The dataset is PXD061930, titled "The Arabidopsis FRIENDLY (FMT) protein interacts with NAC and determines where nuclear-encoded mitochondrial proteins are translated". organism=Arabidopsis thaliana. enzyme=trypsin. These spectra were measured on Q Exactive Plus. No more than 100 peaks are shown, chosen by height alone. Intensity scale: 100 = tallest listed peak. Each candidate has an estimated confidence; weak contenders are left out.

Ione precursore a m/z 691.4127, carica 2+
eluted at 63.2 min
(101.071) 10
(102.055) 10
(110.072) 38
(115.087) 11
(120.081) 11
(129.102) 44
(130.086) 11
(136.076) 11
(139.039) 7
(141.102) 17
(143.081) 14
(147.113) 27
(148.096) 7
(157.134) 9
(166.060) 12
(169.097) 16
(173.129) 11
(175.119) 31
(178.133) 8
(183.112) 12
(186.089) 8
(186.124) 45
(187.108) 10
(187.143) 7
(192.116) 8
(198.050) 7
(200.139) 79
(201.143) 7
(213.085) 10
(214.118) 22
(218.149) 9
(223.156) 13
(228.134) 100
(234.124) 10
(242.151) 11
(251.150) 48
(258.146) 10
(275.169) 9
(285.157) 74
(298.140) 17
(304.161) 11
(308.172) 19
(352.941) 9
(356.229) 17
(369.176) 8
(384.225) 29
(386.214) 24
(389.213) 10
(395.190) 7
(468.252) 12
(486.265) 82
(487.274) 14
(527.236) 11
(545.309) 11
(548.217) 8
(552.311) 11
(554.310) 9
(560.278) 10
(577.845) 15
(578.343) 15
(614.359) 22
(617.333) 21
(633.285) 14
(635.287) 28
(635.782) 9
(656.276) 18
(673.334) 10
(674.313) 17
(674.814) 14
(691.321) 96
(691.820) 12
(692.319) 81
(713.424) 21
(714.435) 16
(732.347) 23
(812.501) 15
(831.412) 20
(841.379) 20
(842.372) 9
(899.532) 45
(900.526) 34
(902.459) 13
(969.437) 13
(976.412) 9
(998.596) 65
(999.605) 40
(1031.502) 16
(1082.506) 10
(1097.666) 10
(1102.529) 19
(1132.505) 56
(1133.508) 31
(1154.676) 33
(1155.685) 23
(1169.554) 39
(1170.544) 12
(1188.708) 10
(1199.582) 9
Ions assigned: 147.11 (y(1) +K); 275.17 (y(2) +Q); 389.21 (y(3) +N); 486.27 (y(4) +P); 614.36 (y(5) +K); 713.42 (y(6) +V); 812.50 (y(7) +V); 899.53 (y(8) +S); 998.60 (y(9) +V); 1097.67 (y(10) +V); 1154.68 (y(11) +G); 577.85 (y(11)^2+); 228.13 (b(2) +NL); 285.16 (b(3) +G); 384.23 (b(4) +V); 129.10 (y(1)-H2O); 130.09 (y(1)-NH3); 258.15 (y(2)-NH3); 468.25 (y(4)-H2O); 552.31 (b(6)-H2O); 200.14 (a(2)); 356.23 (a(4)); 101.07 (immonium Q); 201.14 (a(2) M+1); 578.34 (y(11)^2+ M+1); 999.61 (y(9) M+1); 1155.69 (y(11) M+1)
Peptide call: NLGVVSVVKPNQK - 0.99
Modified residues: none | Monoisotopic mass: 1380.8089 Da | Precursor mass error: +1.4 ppm | Explained intensity: 40% | Bond coverage: 11 of 12 | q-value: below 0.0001 | Order not shown by the fragments: N1-L2
Apparently also in the isolation window: LAPAEAVVEDNQK (2+, m/z 692.36): 633.29 (y(5)); 732.35 (y(6)); 831.41 (y(7)); 902.46 (y(8)); 1031.50 (y(9)); 1102.53 (y(10)); 1199.58 (y(11))